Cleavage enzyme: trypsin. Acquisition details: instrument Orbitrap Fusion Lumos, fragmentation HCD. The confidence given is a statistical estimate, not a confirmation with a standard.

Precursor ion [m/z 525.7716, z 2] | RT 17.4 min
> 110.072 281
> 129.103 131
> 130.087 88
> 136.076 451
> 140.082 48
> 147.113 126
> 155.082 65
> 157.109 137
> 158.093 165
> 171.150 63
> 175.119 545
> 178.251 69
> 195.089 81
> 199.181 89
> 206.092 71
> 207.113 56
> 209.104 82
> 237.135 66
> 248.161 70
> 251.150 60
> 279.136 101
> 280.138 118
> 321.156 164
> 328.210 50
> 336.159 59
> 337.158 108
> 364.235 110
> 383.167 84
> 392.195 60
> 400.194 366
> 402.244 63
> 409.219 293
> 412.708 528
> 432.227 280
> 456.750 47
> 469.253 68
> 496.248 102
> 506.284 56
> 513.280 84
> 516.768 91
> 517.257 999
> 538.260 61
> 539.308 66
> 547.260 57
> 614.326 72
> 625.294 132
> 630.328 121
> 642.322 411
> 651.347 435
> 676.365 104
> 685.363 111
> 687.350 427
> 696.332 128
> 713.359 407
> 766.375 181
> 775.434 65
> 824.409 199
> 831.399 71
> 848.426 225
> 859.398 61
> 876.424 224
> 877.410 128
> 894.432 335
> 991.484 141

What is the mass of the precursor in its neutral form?
The calculation (m/z − 1.00728) × 2 returns 1049.529 Da.

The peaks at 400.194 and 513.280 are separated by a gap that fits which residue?
The residue matching the gap of 113.086 is leucine or isoleucine (L/I), residue mass 113.084.

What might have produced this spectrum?
RQDLEAYR
Est. probability: 0.99

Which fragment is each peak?
136.08: immonium Y; 157.11: y(1)-H2O; 158.09: y(1)-NH3; 175.12: y(1); 321.16: y(2)-NH3; 383.17: b(3)-NH3; 392.20: y(3)-NH3; 400.19: b(3); 409.22: y(3); 496.25: b(4)-NH3; 513.28: b(4); 516.77: parent-H2O²⁺; 517.26: parent-NH3²⁺; 538.26: y(4); 614.33: a(5); 625.29: b(5)-NH3; 642.32: b(5); 651.35: y(5); 685.36: a(6); 696.33: b(6)-NH3; 713.36: b(6); 766.38: y(6); 848.43: a(7); 859.40: b(7)-NH3; 876.42: b(7); 877.41: y(7)-NH3; 894.43: y(7)

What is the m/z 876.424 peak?
The ion at m/z 876.424 is b(7), corresponding to the first 7 residues (RQDLEAY), charge 1+.

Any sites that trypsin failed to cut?
1; cleavage was missed after R1.

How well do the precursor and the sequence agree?
m/z (calc) = 525.7700; error = +3.1 ppm.